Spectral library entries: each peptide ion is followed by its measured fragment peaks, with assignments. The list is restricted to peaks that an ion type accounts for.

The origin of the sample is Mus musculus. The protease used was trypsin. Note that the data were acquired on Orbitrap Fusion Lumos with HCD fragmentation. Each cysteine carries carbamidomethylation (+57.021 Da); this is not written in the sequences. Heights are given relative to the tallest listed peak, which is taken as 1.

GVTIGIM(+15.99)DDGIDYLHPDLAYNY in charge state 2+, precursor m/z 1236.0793
240.134 ... 0.617 b3-H2O / 258.146 ... 1.000 b3 / 278.115 ... 0.252 y2-H2O / 296.125 ... 0.317 y2 / 353.220 ... 0.555 b4-H2O / 410.244 ... 0.303 b5-H2O / 428.252 ... 0.418 b5 / 523.326 ... 0.389 b6-H2O / 855.387 ... 0.795 y7 / 992.446 ... 0.567 y8 /
1050.963 ... 0.371 y18++ / 1088.516 ... 0.280 b11 / 1105.522 ... 0.276 y9 / 1107.505 ... 0.404 y19++ / 1158.043 ... 0.234 y20++ / 1268.599 ... 0.488 y10 / 1366.617 ... 0.287 b13 / 1383.616 ... 0.833 y11 / 1496.702 ... 0.269 y12 / 1553.747 ... 0.545 y13 /
1668.752 ... 0.298 y14 / 1783.783 ... 0.383 y15 / 1930.843 ... 0.410 y16
Conf.: 99%

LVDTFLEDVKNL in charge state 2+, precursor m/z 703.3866
185.166 ... 1.000 a2 / 213.160 ... 0.381 b2 / 217.083 ... 0.066 internal DT / 229.119 ... 0.067 y2-NH3 / 246.146 ... 0.134 y2 / 328.188 ... 0.209 b3 / 346.141 ... 0.091 internal DTF-H2O / 364.150 ... 0.062 internal DTF / 374.241 ... 0.374 y3 / 411.225 ... 0.069 b4-H2O /
429.235 ... 0.164 b4 / 457.230 ... 0.070 internal LEDV / 473.310 ... 0.156 y4 / 477.235 ... 0.130 internal DTFL / 548.311 ... 0.076 a5 / 558.294 ... 0.086 b5-H2O / 576.305 ... 0.130 b5 / 588.343 ... 0.136 y5 / 699.370 ... 0.090 y6-H2O / 717.381 ... 0.237 y6 /
813.436 ... 0.057 y7-NH3 / 830.465 ... 0.350 y7 / 933.459 ... 0.100 b8 / 977.534 ... 0.236 y8 / 1032.535 ... 0.075 b9 / 1078.581 ... 0.215 y9 / 1175.601 ... 0.095 y10-H2O / 1176.584 ... 0.156 y10-NH3 / 1193.609 ... 0.899 y10 / 1274.673 ... 0.055 b11 /
1275.649 ... 0.134 y11-NH3 / 1292.673 ... 0.091 y11
Conf.: 99%